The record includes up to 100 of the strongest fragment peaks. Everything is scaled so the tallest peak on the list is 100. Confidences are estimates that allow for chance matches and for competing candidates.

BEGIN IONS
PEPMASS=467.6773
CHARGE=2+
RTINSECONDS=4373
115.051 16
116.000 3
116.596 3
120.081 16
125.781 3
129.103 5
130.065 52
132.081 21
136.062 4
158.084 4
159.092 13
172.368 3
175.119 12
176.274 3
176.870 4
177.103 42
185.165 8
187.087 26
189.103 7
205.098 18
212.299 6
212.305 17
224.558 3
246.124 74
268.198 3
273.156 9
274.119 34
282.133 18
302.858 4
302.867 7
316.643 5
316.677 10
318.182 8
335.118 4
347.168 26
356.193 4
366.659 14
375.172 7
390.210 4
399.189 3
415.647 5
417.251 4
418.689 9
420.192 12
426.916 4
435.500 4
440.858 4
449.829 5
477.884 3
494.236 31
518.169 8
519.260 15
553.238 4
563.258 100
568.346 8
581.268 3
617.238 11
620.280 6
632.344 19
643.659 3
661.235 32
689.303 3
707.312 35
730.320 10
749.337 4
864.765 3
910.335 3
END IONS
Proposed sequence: SWS(ph)FGDR
Estimated confidence: 99%
Runners-up: none in contention
Formula: C38H52N11O15P
Protein match: Potassium voltage-gated channel subfamily KQT member 2 (KCNQ2, O43526)
Protein's organism: Homo sapiens
Precursor neutral mass: 933.340 Da
Residues the ladder does not order: S1-W2, G5-D6
Explained peaks:
m/z 120.081: imm F
m/z 159.092: imm W
m/z 175.119: y1
m/z 177.103: internal-FG-CO
m/z 205.098: internal-FG
m/z 246.124: a2
m/z 274.119: b2
m/z 282.133: y5-H3PO4++
m/z 347.168: y3
m/z 375.172: y6-H3PO4++
m/z 415.647: y6-NH3++
m/z 418.689: parent-H3PO4++
m/z 494.236: y4
m/z 563.258: y5-H3PO4
m/z 661.235: y5
m/z 749.337: y6-H3PO4

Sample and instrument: The sample under study is from Homo sapiens. Conditions of this sample: material: brain tissue, entorhinal cortex; clinical group: Alzheimer's disease (Braak stage III-IV); extract: Fe(III)-IMAC phosphopeptide enrichment. The protease here was trypsin. Spectra from Q Exactive HF, fragmentation method HCD.